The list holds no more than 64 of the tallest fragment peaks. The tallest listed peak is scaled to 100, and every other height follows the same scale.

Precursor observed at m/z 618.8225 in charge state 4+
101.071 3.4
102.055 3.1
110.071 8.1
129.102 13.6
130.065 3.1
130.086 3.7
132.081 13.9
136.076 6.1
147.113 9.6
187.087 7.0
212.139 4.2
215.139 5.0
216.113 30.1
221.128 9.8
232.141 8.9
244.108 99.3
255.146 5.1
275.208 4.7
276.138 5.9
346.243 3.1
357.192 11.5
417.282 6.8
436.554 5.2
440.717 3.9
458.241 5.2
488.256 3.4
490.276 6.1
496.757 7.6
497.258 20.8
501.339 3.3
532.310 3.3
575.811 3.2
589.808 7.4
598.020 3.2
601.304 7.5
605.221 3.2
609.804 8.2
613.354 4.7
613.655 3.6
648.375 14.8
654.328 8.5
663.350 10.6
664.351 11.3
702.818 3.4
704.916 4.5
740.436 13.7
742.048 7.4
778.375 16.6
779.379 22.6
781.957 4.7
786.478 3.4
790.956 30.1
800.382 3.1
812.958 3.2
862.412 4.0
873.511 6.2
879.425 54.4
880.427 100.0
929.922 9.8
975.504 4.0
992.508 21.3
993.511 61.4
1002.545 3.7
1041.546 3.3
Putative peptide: TFIRHEGSIHEYESGDIQLLK - 0.90
Molecular formula: C110H170N30O35 | Precursor error: +6.6 ppm | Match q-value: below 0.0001 | Source protein: Metallophosphoesterase (Amuc_1856, B2UN59) | Taxon: Akkermansia muciniphila | Precursor neutral mass: 2471.261 Da | Order taken from the database: T1-F2, I3-I9, G15-D16, Q18-L20
Explained peaks:
- Imm-Q, 101.071
- Imm-E, 102.055
- Imm-H, 110.071
- y1-H2O, 129.102
- y1-NH3, 130.086
- Imm-Y, 136.076
- y1, 147.113
- a2, 221.128
- b11+++, 436.554
- y4, 501.339
- b10++, 589.808
- b11++, 654.328
- y19+++, 742.048
- y7, 786.478
- b13++, 800.382
- y8, 873.511
- b16++, 929.922
- y9, 1002.545
- b9, 1041.546

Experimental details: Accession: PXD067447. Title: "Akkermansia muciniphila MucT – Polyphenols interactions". This sample is of Akkermansia muciniphila ATCC BAA-835 origin. The sample: strain: MucT (ATCC BAA-835); material: cells; medium: basal medium; treatment: vehicle control; time: 12 h. Peptides were generated by digestion with trypsin. Note that the data were acquired on Orbitrap Exploris 480 with HCD fragmentation.